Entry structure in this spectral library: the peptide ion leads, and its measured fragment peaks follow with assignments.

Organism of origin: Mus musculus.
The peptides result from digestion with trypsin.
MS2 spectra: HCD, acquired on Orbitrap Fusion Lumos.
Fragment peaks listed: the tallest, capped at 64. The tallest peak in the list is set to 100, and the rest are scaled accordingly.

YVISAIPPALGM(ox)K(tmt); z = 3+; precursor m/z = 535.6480
516.33 (Intensität 100) = y3-64, 235.14 (Intensität 80) = a2,
136.08 (Intensität 76) = imm. Y, 447.78 (Intensität 65) = y7-64(2+),
580.33 (Intensität 49) = y3, 376.28 (Intensität 45) = y1,
797.51 (Intensität 41) = y6-64, 479.78 (Intensität 40) = y7(2+),
629.42 (Intensität 38) = y4-64, 263.14 (Intensität 36) = b2,
894.56 (Intensität 36) = y7-64, 700.46 (Intensität 32) = y5-64,
254.15 (Intensität 28) = int(ISA-18), 266.15 (Intensität 24) = int(PPA),
230.17 (Intensität 22) = whole tag, 459.31 (Intensität 21) = y2-64,
431.26 (Intensität 18) = y6(2+), 399.26 (Intensität 17) = y6-64(2+),
693.42 (Intensität 17) = y4, 516.28 (Intensität 16) = b5-18,
403.20 (Intensität 16), 169.10 (Intensität 16) = int(PA),
861.51 (Intensität 14) = y6, 183.11 (Intensität 14) = int(IS-18),
958.56 (Intensität 14) = y7, 379.23 (Intensität 14) = int(AIPP),
272.16 (Intensität 13) = int(ISA), 258.67 (Intensität 13),
523.31 (Intensität 11) = y2, 764.45 (Intensität 11) = y5,
195.11 (Intensität 11) = int(PP), 351.24 (Intensität 10),
647.38 (Intensität 9) = b6, 230.16 (Intensität 9) = y2-64(2+),
178.20 (Intensität 8), 141.10 (Intensität 8) = int(PA-28),
304.13 (Intensität 7), 421.21 (Intensität 7),
282.18 (Intensität 7) = int(AIP), 376.22 (Intensität 7) = b3,
417.21 (Intensität 6), 445.24 (Intensität 6) = b4-18,
435.22 (Intensität 6), 157.13 (Intensität 6),
201.12 (Intensität 5) = int(IS), 322.14 (Intensität 5),
436.26 (Intensität 5) = int(PPALG), 353.22 (Intensität 4),
124.04 (Intensität 4), 331.20 (Intensität 4),
519.29 (Intensität 4), 262.16 (Intensität 4) = y2(2+),
537.30 (Intensität 4), 371.23 (Intensität 3) = int(VISA),
506.30 (Intensität 3), 357.25 (Intensität 3),
301.24 (Intensität 3), 288.24 (Intensität 3),
489.31 (Intensität 3), 167.12 (Intensität 3) = int(PP-28),
289.15 (Intensität 3), 185.16 (Intensität 3),
629.37 (Intensität 3) = b6-18, 737.43 (Intensität 3)
Chance of being right: 0.99

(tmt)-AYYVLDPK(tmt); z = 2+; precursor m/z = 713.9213
473.33 (Intensität 100) = y2, 954.51 (Intensität 49) = b6,
230.17 (Intensität 36) = whole tag, 627.33 (Intensität 28) = b3,
464.27 (Intensität 23) = b2, 726.40 (Intensität 21) = b4,
301.21 (Intensität 20) = b1, 376.28 (Intensität 12) = y1,
839.49 (Intensität 9) = b5, 273.21 (Intensität 9) = a1,
178.20 (Intensität 9), 599.34 (Intensität 8) = a3,
436.28 (Intensität 6) = a2, 588.36 (Intensität 5) = y3,
698.41 (Intensität 4) = a4, 136.08 (Intensität 3) = imm. Y,
577.36 (Intensität 3), 701.44 (Intensität 3) = y4,
963.57 (Intensität 3) = y6, 800.51 (Intensität 3) = y5,
178.20 (Intensität 3), 319.21 (Intensität 2),
724.46 (Intensität 2), 315.20 (Intensität 2),
1038.56 (Intensität 2), 188.16 (Intensität 2),
316.20 (Intensität 2), 1269.71 (Intensität 2),
1268.71 (Intensität 2), 327.13 (Intensität 2) = int(YY),
513.36 (Intensität 2), 884.49 (Intensität 2),
856.50 (Intensität 1), 173.15 (Intensität 1),
1126.64 (Intensität 1) = y7, 318.21 (Intensität 1),
176.16 (Intensität 1), 120.08 (Intensität 1),
386.26 (Intensität 1), 343.25 (Intensität 1),
472.33 (Intensität 1), 299.14 (Intensität 1) = int(YY-28),
186.15 (Intensität 1), 882.53 (Intensität 1),
459.31 (Intensität 1), 433.30 (Intensität 1)
Chance of being right: 0.99

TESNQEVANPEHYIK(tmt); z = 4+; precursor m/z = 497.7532
652.42 (Intensität 100) = y3, 376.28 (Intensität 94) = y1,
489.36 (Intensität 87) = y2, 789.48 (Intensität 50) = y4,
395.24 (Intensität 44) = y4(2+), 508.29 (Intensität 35) = y6(2+),
570.35 (Intensität 30), 230.17 (Intensität 26) = whole tag,
231.10 (Intensität 24) = b2, 504.33 (Intensität 23),
651.40 (Intensität 20), 203.10 (Intensität 19) = a2,
120.08 (Intensität 18), 698.40 (Intensität 17),
1015.58 (Intensität 15) = y6, 560.23 (Intensität 14) = b5,
364.16 (Intensität 14) = int(PEH), 291.11 (Intensität 14),
600.83 (Intensität 13) = y8(2+), 248.18 (Intensität 13),
449.20 (Intensität 12), 285.68 (Intensität 12),
301.13 (Intensität 12) = int(HY), 543.20 (Intensität 11) = b5-17,
490.28 (Intensität 11), 689.27 (Intensität 11) = b6,
487.31 (Intensität 11), 464.76 (Intensität 10),
178.20 (Intensität 10), 769.44 (Intensität 10),
414.16 (Intensität 10) = b4-18, 722.44 (Intensität 10),
918.52 (Intensität 9) = y5, 273.13 (Intensität 9) = int(HY-28),
267.11 (Intensität 9) = int(EH), 313.11 (Intensität 9),
565.31 (Intensität 8) = y7(2+), 241.08 (Intensität 8),
331.22 (Intensität 8), 318.13 (Intensität 8) = b3,
330.14 (Intensität 8) = int(SNQ), 249.10 (Intensität 8) = int(EH-18),
202.08 (Intensität 8) = int(SN), 227.10 (Intensität 8) = int(PE),
685.36 (Intensität 8), 668.85 (Intensität 8),
156.08 (Intensität 7), 432.17 (Intensität 7) = b4,
527.23 (Intensität 7) = int(PEHY), 349.71 (Intensität 7),
458.17 (Intensität 7), 525.19 (Intensität 7),
928.51 (Intensität 6), 650.37 (Intensität 6) = y9(2+),
186.09 (Intensität 6) = int(AN), 199.11 (Intensität 6) = int(PE-28),
570.80 (Intensität 6), 793.48 (Intensität 6),
542.22 (Intensität 6) = b5-18, 840.48 (Intensität 6),
219.11 (Intensität 6), 450.76 (Intensität 6) = y5-18(2+),
654.24 (Intensität 6), 195.08 (Intensität 6)
Chance of being right: 0.99

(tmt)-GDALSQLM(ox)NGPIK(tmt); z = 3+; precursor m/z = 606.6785
801.43 (Intensität 100) = b6, 376.28 (Intensität 86) = y1,
586.34 (Intensität 73) = b4, 473.26 (Intensität 69) = b3,
586.41 (Intensität 63) = y3, 643.43 (Intensität 48) = y4,
673.37 (Intensität 45) = b5, 757.48 (Intensität 34) = y5,
655.36 (Intensität 32) = b5-18, 783.42 (Intensität 26) = b6-18,
402.22 (Intensität 25) = b2, 489.36 (Intensität 24) = y2,
914.51 (Intensität 24) = b7, 773.44 (Intensität 23) = a6,
230.17 (Intensität 22) = whole tag, 740.45 (Intensität 21) = y5-17,
558.34 (Intensität 17) = a4, 690.40 (Intensität 16),
823.49 (Intensität 16), 840.51 (Intensität 14) = y6-64,
180.10 (Intensität 11), 328.18 (Intensität 9),
178.20 (Intensität 9), 293.71 (Intensität 9) = y3(2+),
645.38 (Intensität 9) = a5, 886.52 (Intensität 8) = a7,
392.21 (Intensität 7), 445.26 (Intensität 7) = a3,
216.10 (Intensität 7) = int(SQ), 262.09 (Intensität 6) = int(M(ox)N),
337.19 (Intensität 6), 183.15 (Intensität 6),
755.42 (Intensität 6), 293.67 (Intensität 5),
198.09 (Intensität 5) = int(SQ-18), 722.44 (Intensität 5),
997.55 (Intensität 5) = b8-64, 936.57 (Intensität 4),
672.39 (Intensität 4), 869.49 (Intensität 4),
584.81 (Intensität 4), 887.49 (Intensität 4) = y6-17,
904.51 (Intensität 4) = y6, 851.48 (Intensität 4),
336.70 (Intensität 4), 653.42 (Intensität 3),
897.49 (Intensität 3) = b7-17, 1061.55 (Intensität 3) = b8,
723.42 (Intensität 3), 1111.59 (Intensität 3) = b9-64,
217.06 (Intensität 3), 120.08 (Intensität 3),
507.79 (Intensität 3), 796.46 (Intensität 3),
319.11 (Intensität 3) = int(M(ox)NG), 750.43 (Intensität 3),
284.16 (Intensität 3), 178.21 (Intensität 2),
401.22 (Intensität 2), 475.34 (Intensität 2),
375.27 (Intensität 2), 155.08 (Intensität 2) = int(GP),
953.60 (Intensität 2) = y7-64, 457.76 (Intensität 2)
Chance of being right: 0.99